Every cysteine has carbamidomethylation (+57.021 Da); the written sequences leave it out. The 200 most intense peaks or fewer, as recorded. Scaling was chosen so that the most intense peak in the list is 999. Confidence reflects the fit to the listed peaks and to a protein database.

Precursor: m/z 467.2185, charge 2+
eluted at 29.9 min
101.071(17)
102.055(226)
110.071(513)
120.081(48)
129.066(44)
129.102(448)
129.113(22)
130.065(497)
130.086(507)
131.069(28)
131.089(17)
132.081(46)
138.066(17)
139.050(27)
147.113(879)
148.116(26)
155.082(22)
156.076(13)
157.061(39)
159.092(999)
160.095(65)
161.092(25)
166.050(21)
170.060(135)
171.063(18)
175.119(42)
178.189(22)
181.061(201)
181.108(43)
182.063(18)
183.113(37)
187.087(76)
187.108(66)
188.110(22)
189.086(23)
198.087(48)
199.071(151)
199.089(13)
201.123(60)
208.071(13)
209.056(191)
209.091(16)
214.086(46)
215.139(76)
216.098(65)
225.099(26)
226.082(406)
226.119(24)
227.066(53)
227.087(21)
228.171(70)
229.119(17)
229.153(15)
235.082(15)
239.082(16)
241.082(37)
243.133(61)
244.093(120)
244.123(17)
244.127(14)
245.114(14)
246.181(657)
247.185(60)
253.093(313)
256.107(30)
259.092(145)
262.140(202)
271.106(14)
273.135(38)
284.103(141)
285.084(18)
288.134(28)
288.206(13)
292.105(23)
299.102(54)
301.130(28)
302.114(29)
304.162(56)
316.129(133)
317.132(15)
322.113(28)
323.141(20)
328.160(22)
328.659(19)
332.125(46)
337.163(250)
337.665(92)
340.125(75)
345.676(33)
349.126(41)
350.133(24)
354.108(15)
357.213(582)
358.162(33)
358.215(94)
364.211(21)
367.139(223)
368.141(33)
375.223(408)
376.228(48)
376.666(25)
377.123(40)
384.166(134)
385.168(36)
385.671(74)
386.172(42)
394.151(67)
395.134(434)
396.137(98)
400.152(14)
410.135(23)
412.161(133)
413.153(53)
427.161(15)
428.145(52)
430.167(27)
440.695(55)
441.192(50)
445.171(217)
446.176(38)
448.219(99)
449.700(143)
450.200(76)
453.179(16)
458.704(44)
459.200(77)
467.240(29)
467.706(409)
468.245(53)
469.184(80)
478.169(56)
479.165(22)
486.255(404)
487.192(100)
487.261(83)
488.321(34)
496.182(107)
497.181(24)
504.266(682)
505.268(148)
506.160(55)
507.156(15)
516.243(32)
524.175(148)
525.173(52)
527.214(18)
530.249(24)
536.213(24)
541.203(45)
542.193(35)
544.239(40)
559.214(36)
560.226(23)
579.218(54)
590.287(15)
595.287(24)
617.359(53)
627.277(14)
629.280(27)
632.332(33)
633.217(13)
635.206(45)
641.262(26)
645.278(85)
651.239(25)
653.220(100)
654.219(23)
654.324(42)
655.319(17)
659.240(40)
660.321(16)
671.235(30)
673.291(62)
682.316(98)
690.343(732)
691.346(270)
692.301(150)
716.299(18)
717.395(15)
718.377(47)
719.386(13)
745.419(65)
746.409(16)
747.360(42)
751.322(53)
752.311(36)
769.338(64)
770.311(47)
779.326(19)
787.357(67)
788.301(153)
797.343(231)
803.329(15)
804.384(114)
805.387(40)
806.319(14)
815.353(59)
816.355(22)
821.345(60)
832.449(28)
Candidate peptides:
* ENWEEVK	99%
Elemental formula: C41H60N10O15 | Calculated mass: 932.4240 Da | Error: -1.6 ppm | Backbone bonds with an ion: 6 of 6 | Protein match: Retinoid isomerohydrolase (RPE65, Q16518) | Precursor neutral mass: 932.422 Da | Stretches of unproven order: none
What each peak is: 102.055 is a_1, 129.102 is y_1-H2O, 130.086 is y_1-NH3, 131.089 is y_1-NH3 M+1, 147.113 is y_1, 148.116 is y_1 M+1, 159.092 is Imm-W, 160.095 is Imm-W M+1, 201.123 is int EV-CO, 216.098 is a_2, 226.082 is b_2-H2O, 227.066 is b_2-NH3, 227.087 is b_2-H2O M+1, 228.171 is y_2-H2O, 229.119 is int EV, 229.153 is y_2-NH3, 241.082 is int EE-H2O, 244.093 is b_2, 244.123 is y_4-NH3++, 246.181 is y_2, 247.185 is y_2 M+1, 259.092 is int EE, 273.135 is int NW-CO, 288.134 is int WE-CO, 301.130 is int NW, 316.129 is int WE, 317.132 is int WE M+1, 337.163 is y_5-NH3++, 337.665 is y_5-NH3++ M+1, 345.676 is y_5++, 357.213 is y_3-H2O, 358.162 is int EEV, 358.215 is y_3-H2O M+1, 375.223 is y_3, 376.228 is y_3 M+1, 412.161 is b_3-H2O, 427.161 is int WEE-H2O, 430.167 is b_3, 445.171 is int WEE, 446.176 is int WEE M+1, 458.704 is p-NH3++, 486.255 is y_4-H2O, 487.261 is y_4-H2O M+1, 504.266 is y_4, 505.268 is y_4 M+1, 541.203 is b_4-H2O, 542.193 is b_4-NH3, 544.239 is int WEEV, 559.214 is b_4, 671.235 is b_5-NH3, 690.343 is y_5, 691.346 is y_5 M+1, 787.357 is y_6-NH3, 804.384 is y_6, 805.387 is y_6 M+1
Apparently also in the isolation window: HDSFWDK, 2+, precursor 467.71. Ions: 253.093 is b_2, 262.140 is y_2, 340.125 is b_3, 448.219 is y_3, 487.192 is b_4, 595.287 is y_4, 682.316 is y_5, 788.301 is b_6, 797.343 is y_6

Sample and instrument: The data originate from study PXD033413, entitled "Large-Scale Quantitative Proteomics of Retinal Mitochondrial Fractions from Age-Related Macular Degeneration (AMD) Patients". Material from Homo sapiens was analysed. Proteolysis was carried out with trypsin. Instrument | Orbitrap Fusion Lumos.